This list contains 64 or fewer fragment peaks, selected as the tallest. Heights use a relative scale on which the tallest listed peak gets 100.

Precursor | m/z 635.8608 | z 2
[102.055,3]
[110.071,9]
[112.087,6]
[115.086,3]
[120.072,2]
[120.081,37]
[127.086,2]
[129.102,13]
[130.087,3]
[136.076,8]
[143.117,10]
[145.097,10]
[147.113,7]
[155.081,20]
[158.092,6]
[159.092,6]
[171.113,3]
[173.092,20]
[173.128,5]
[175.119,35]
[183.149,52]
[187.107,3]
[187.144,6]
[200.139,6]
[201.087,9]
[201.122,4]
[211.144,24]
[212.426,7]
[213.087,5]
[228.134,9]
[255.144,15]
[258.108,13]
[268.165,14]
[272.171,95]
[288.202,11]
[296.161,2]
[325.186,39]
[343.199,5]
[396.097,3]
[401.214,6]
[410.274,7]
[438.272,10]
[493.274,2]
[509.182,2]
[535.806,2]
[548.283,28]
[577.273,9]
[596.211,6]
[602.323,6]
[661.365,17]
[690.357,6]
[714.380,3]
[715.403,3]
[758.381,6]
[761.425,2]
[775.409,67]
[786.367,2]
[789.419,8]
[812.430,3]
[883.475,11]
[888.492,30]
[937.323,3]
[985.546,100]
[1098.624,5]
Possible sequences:
- ATLPLNIFEPR: 0.99
Formula: C59H95N15O16 | Intensity explained: 76% | Observed mass: 1269.707 Da
Identified fragments:
  102.055 Imm-E
  112.087 Imm-R-NH3
  120.081 Imm-F
  145.097 a2
  155.081 b2-H2O
  158.092 y1-NH3
  173.092 b2
  175.119 y1
  183.149 internal LP-CO
  200.139 internal LN-CO
  211.144 internal LP
  228.134 internal LN
  255.144 y2-NH3
  268.165 b3-H2O
  272.171 y2
  325.186 internal PLN
  401.214 y3
  438.272 internal LPLN
  493.274 y8^2
  548.283 y4
  661.365 y5
  714.380 internal PLNIFE
  758.381 y6-NH3
  775.409 y6
  888.492 y7
  985.546 y8
  1098.624 y9

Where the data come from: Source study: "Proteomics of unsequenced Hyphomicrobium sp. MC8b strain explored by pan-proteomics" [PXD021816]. The origin of the sample is Hyphomicrobium sp. MC8b. Recorded for this sample: strain: MC8b; material: cells; medium: mineral minimal medium; time: exponential phase; genome: PRJEB40967. Proteins were proteolysed with trypsin. Analysis was carried out on Q Exactive HF.